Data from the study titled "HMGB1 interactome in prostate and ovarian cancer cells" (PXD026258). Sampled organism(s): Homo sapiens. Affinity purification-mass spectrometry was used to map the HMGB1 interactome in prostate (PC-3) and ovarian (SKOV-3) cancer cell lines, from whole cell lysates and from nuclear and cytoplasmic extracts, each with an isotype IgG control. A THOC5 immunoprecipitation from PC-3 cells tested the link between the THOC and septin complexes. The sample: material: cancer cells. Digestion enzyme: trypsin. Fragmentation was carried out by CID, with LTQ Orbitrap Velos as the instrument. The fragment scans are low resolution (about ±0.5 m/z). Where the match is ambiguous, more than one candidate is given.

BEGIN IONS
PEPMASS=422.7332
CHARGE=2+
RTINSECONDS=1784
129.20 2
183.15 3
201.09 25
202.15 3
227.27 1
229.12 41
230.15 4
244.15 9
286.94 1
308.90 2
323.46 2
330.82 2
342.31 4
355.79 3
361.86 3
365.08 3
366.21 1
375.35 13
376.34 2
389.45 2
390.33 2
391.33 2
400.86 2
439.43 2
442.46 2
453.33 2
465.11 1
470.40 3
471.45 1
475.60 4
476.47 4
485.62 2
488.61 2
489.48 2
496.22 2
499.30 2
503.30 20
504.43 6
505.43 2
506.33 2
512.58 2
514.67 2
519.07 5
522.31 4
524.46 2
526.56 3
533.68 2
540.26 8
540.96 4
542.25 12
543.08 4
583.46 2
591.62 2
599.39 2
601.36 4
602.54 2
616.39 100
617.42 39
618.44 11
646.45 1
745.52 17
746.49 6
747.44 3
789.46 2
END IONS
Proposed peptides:
  VEIQMPK | 98%
Mass error: -0.7 ppm | Explained intensity: 69% | Bonds covered: 5 of 6 | Protein: Septin-9 (SEPTIN9, Q9UHD8) | Position in protein: 188-194 | Residues whose order the peaks leave open: P6-K7
Ion assignments: 201.09 -> a2 | 229.12 -> b2 | 244.15 -> y2 | 308.90 -> y5^2+ | 342.31 -> b3 | 375.35 -> y3 | 376.34 -> y3 isotope | 470.40 -> b4 | 503.30 -> y4 | 504.43 -> y4 isotope | 599.39 -> y5-NH3 | 601.36 -> b5 | 602.54 -> b5 isotope | 616.39 -> y5 | 617.42 -> y5 isotope | 745.52 -> y6 | 746.49 -> y6 isotope